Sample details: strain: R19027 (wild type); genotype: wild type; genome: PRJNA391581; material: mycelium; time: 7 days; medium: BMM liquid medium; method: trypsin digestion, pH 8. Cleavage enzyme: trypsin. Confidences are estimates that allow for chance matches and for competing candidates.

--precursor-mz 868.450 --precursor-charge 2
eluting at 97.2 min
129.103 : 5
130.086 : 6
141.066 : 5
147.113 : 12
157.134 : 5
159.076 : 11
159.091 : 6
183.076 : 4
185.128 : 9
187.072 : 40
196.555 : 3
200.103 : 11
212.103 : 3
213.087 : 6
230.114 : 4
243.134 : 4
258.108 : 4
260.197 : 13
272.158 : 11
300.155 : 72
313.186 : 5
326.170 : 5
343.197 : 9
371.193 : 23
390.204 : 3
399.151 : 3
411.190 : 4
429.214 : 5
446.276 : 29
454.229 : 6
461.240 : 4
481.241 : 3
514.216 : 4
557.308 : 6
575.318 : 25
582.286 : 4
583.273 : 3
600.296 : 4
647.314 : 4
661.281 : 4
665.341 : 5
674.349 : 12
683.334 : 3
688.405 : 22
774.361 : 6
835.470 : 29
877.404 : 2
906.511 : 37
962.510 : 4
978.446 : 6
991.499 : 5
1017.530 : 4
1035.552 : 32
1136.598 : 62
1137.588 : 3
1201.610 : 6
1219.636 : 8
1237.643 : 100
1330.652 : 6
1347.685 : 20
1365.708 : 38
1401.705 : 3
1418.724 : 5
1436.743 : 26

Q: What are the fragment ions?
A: 129.103 -> y1-H2O, 130.086 -> y1-NH3, 147.113 -> y1, 157.134 -> internal LA-CO, 159.076 -> a2, 159.091 -> imm W, 185.128 -> internal LA, 187.072 -> b2, 200.103 -> internal AQ, 212.103 -> internal QT-H2O, 230.114 -> internal QT, 243.134 -> internal EL, 260.197 -> y2, 272.158 -> a3, 300.155 -> b3, 313.186 -> internal LAQ, 343.197 -> a4, 371.193 -> b4, 390.204 -> internal FLE, 429.214 -> internal LEW, 446.276 -> y3, 461.240 -> internal EAFL, 481.241 -> b5-H2O, 557.308 -> y4-H2O, 575.318 -> y4, 582.286 -> b6-H2O, 583.273 -> b6-NH3, 600.296 -> b6, 674.349 -> y11-H2O++, 683.334 -> b7-H2O, 688.405 -> y5, 835.470 -> y6, 906.511 -> y7, 1035.552 -> y8, 1136.598 -> y9, 1219.636 -> y10-H2O, 1237.643 -> y10, 1347.685 -> y11-H2O, 1365.708 -> y11, 1418.724 -> y12-H2O, 1436.743 -> y12

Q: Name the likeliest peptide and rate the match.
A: GELAQTTEAFLEWLK
Confidence: 99%
Also possible: none close

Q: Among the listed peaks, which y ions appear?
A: y1, y2, y3, y4, y5, y6, y7, y8, y9, y10, y11 and y12.

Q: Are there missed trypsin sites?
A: No missed sites.